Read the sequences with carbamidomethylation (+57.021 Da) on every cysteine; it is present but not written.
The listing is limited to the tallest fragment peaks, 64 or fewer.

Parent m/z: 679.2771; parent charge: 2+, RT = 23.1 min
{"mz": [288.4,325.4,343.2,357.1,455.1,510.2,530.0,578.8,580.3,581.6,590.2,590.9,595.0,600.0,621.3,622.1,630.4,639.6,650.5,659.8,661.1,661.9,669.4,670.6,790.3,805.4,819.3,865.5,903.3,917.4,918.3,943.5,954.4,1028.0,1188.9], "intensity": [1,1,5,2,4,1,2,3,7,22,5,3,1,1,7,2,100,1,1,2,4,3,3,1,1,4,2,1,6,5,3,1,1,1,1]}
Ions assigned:
343.2: y3
510.2: y4
903.3: y8
455.1: b3
580.3: y6-98
805.4: y8-98
357.1: b3-98
917.4: b8-98
630.4: precursor-98^2+
918.3: b8-98 isotope
Top candidate: MRS(ph)PQPAS(ph)PAR [very strong, 99%]
Modified residues: phosphorylation on S3 and phosphorylation on S8
Monoisotopic mass: 1356.5411 Da
Matched intensity: 65%
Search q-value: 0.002
Measured neutral mass: 1356.540 Da
Order not shown by the fragments: M1-S3, P4-A7, P9-R11

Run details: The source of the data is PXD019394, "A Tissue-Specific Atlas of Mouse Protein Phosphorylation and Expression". The biological material was derived from Mus musculus. Protease for the digest: trypsin. Peptides were fragmented with CID and the spectra were recorded on LTQ Orbitrap. Expect fragment mass errors of up to 0.5 m/z.